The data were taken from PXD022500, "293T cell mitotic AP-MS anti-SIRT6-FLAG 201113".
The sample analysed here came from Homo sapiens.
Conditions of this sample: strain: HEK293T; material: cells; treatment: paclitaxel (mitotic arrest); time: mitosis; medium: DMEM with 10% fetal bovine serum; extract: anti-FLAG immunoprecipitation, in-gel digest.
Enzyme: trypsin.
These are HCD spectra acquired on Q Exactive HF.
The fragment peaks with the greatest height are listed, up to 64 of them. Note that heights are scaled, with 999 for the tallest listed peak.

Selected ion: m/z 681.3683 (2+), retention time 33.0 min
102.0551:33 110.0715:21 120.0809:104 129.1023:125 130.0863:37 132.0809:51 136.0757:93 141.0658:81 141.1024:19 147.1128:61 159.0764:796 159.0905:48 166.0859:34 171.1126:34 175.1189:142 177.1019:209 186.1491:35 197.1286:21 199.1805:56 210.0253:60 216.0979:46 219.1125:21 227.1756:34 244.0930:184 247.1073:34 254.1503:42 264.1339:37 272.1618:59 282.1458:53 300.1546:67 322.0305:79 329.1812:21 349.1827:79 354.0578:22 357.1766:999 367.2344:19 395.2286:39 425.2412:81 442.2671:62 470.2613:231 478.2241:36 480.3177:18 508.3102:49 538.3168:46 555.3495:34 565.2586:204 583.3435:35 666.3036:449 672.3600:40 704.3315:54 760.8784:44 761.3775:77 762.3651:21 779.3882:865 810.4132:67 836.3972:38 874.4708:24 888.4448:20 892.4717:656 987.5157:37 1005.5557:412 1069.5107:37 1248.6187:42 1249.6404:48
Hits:
1. [Carbamidomethyl]-LGELILTSESSR (favoured, 70%)
2. LGE[Carbamidomethyl]LILTSESSR (outside chance, 20%)
Localization is not certain.
Species: Homo sapiens
Observed mass: 1360.722 Da
Peak assignments for the leading candidate: 175.1189 is y1 +R, 349.1827 is y3 +SS, 478.2241 is y4 +E, 565.2586 is y5 +S, 666.3036 is y6 +T, 779.3882 is y7 +L, 892.4717 is y8 +I, 1005.5557 is y9 +L, 171.1126 is b1 +[Carbamidomethyl]-L, 357.1766 is b3 +GE, 470.2613 is b4 +L, 583.3435 is b5 +I, 761.3775 is y7-H2O, 762.3651 is y7-NH3, 329.1812 is a3, 442.2671 is a4, 555.3495 is a5, 672.3600 is precursor-H2O++, 199.1805 is internal LI-CO, 227.1756 is internal LI, 282.1458 is internal GEL-H2O, 300.1546 is internal GEL, 102.0551 is imm E